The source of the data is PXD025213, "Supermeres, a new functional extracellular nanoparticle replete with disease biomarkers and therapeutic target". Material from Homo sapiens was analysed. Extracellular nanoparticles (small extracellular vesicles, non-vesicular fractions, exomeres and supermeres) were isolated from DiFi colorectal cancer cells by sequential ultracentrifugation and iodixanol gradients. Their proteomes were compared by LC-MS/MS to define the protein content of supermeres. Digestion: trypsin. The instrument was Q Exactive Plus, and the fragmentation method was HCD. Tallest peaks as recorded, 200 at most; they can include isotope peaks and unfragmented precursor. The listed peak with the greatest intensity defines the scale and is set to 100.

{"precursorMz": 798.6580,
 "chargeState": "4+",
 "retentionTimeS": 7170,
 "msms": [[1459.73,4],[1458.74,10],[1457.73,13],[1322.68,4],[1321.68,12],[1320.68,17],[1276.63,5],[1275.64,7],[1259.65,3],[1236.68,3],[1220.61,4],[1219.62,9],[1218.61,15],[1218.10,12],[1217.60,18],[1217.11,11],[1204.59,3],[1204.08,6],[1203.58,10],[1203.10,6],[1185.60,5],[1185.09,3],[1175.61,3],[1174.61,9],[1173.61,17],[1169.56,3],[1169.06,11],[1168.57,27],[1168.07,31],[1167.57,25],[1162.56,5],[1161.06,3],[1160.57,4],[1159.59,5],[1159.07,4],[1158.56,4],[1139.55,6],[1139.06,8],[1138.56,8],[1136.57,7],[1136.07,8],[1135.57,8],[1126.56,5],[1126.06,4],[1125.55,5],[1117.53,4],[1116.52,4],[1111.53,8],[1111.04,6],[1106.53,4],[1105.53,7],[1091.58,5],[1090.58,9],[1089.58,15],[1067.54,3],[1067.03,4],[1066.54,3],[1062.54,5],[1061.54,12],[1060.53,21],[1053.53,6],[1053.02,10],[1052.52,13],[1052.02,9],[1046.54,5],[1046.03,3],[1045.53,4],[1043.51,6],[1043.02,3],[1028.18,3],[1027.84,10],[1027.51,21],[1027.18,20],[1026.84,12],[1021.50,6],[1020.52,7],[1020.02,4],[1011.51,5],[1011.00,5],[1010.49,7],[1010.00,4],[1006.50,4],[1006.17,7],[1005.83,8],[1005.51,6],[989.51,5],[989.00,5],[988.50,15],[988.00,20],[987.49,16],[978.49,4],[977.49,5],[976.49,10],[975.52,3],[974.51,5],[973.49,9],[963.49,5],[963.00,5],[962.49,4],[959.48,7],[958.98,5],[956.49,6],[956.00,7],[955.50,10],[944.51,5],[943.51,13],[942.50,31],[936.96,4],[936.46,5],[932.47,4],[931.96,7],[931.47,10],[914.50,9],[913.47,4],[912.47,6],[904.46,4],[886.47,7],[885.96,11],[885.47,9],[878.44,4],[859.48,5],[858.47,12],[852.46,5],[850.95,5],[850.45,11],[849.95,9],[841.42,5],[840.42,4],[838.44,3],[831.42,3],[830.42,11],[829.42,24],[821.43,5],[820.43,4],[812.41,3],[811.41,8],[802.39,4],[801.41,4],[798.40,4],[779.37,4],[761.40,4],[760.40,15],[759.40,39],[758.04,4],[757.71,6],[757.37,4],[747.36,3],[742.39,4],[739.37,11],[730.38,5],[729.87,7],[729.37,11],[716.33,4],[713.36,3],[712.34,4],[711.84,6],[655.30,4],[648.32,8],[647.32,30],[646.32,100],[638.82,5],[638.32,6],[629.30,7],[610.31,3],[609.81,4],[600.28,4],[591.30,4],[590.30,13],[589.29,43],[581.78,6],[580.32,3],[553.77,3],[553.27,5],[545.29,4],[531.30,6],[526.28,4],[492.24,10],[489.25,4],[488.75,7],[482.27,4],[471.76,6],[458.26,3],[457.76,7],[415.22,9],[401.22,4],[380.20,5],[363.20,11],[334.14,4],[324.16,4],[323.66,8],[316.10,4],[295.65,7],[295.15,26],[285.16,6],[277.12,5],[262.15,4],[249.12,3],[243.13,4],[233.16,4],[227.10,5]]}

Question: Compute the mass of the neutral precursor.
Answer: 3190.603 Da, the result of (m/z minus 1.00728) times 4.

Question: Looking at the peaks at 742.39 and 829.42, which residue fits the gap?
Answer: The residue mass of serine (S) is 87.03, which matches the gap of 87.03.

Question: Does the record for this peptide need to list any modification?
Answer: Yes. Reportable: oxidation on M12.

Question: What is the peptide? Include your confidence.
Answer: IPDRPYSLFEGM[+15.9949]AGAIHFLSDVLGPETSR
P(correct): 0.99
Alternatives: nothing close

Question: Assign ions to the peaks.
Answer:
  262.15 y2
  363.20 y3
  492.24 y4
  589.29 y5
  295.15 y5++
  646.32 y6
  323.66 y6++
  759.40 y7
  380.20 y7++
  858.47 y8
  973.49 y9
  1060.53 y10
  1173.61 y11
  1320.68 y12
  1457.73 y13
  729.37 y13++
  821.43 y15++
  849.95 y16++
  885.47 y17++
  958.98 y18++
  987.49 y19++
  1052.02 y20++
  1125.55 y21++
  1026.84 y28+++
  482.27 b4
  742.39 b6
  829.42 b7
  415.22 b7++
  942.50 b8
  471.76 b8++
  1089.58 b9
  545.29 b9++
  609.81 b10++
  1275.64 b11
  638.32 b11++
  711.84 b12++
  747.36 b13++
  936.46 b17++
  1010.00 b18++
  1066.54 b19++
  1167.57 b21++
  1217.11 b22++
  1043.51 y10-NH3
  955.50 y19-CH4SO++
  1020.02 y20-CH4SO++
  811.41 b7-H2O
  1158.56 b21-H2O++
  227.10 int(PE)
  249.12 int(FE-CO)
  277.12 int(FE)
  334.14 int(FEG)
  629.30 int(PDRPY)
  716.33 int(PDRPYS)
  295.65 y5++ iso1
  324.16 y6++ iso1
  590.30 y5 iso1
  591.30 y5 iso2
  610.31 b10++ iso1
  638.82 b11++ iso1
  647.32 y6 iso1
  648.32 y6 iso2
  712.34 b12++ iso1
  729.87 y13++ iso1
  730.38 y13++ iso2
  760.40 y7 iso1
  761.40 y7 iso2
  812.41 b7-H2O iso1
  830.42 b7 iso1
  831.42 b7 iso2
  850.45 y16++ iso1
  850.95 y16++ iso2
  859.48 y8 iso1
  885.96 y17++ iso1
  886.47 y17++ iso2
  936.96 b17++ iso1
  943.51 b8 iso1
  944.51 b8 iso2
  956.00 y19-CH4SO++ iso1
  956.49 y19-CH4SO++ iso2
  959.48 y18++ iso1
  988.00 y19++ iso1
  988.50 y19++ iso2
  989.00 y19++ iso3
  1020.52 y20-CH4SO++ iso1
  1027.18 y28+++ iso1
  1027.51 y28+++ iso2
  1027.84 y28+++ iso3
  1052.52 y20++ iso1
  1053.02 y20++ iso2
  1061.54 y10 iso1
  1062.54 y10 iso2
  1067.03 b19++ iso1
  1067.54 b19++ iso2
  1090.58 b9 iso1
  1091.58 b9 iso2
  1126.06 y21++ iso1
  1126.56 y21++ iso2
  1168.07 b21++ iso1
  1168.57 b21++ iso2
  1169.06 b21++ iso3
  1174.61 y11 iso1
  1175.61 y11 iso2
  1217.60 b22++ iso1
  1218.10 b22++ iso2
  1218.61 b22++ iso3
  1321.68 y12 iso1
  1322.68 y12 iso2
  1458.74 y13 iso1

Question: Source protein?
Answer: LanC-like protein 2 (LANCL2, Q9NS86), residues 410 to 438.

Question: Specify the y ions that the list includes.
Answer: y2, y3, y4, y5, y6, y7, y8, y9, y10, y11, y12, y13, y15, y16, y17, y18, y19, y20, y21 and y28.

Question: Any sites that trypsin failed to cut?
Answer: No site was missed.

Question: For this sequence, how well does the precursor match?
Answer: By calculation the m/z is 798.6512, which means an error of +8.5 ppm.